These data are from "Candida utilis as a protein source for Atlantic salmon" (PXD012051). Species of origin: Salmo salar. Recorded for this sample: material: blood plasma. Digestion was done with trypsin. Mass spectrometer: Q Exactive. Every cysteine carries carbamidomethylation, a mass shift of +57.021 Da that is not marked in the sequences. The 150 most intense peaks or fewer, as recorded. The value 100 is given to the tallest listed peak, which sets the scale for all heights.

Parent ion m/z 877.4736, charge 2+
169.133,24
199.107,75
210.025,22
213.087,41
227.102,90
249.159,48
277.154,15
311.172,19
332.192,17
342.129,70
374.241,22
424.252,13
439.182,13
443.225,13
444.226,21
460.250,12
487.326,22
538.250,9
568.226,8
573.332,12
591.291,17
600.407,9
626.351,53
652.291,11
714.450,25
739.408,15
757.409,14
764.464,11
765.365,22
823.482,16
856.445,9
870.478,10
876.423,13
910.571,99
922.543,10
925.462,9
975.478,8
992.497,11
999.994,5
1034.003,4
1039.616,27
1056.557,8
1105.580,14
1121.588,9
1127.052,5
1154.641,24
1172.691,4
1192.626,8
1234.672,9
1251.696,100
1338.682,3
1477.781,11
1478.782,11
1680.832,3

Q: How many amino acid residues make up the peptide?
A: Residues: 15.

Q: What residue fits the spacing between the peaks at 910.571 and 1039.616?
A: The gap is 129.045, which matches glutamate (E), residue mass 129.043.

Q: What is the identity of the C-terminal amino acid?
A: Lysine, written K.

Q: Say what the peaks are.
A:
374.241 → y3 +NIK
487.326 → y4 +L
600.407 → y5 +I
714.450 → y6 +N
910.571 → y8 +PV
1039.616 → y9 +E
1154.641 → y10 +D
1251.696 → y11 +P
626.351 → y11²⁺
1477.781 → y13 +PE
277.154 → b2 +LY
1234.672 → y11-NH3
249.159 → a2
199.107 → internal PE-CO
213.087 → internal PD
227.102 → internal PE
311.172 → internal PVN
342.129 → internal EPD
424.252 → internal PVNI
439.182 → internal PEPD
538.250 → internal PDEPV
568.226 → internal PEPDE
652.291 → internal PDEPVN
1478.782 → y13 M+1

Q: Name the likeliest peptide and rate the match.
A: {"LYPEPDEPVNILNIK": "very strong, 99%"}

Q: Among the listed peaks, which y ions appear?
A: y3, y4, y5, y6, y8, y9, y10, y11 and y13.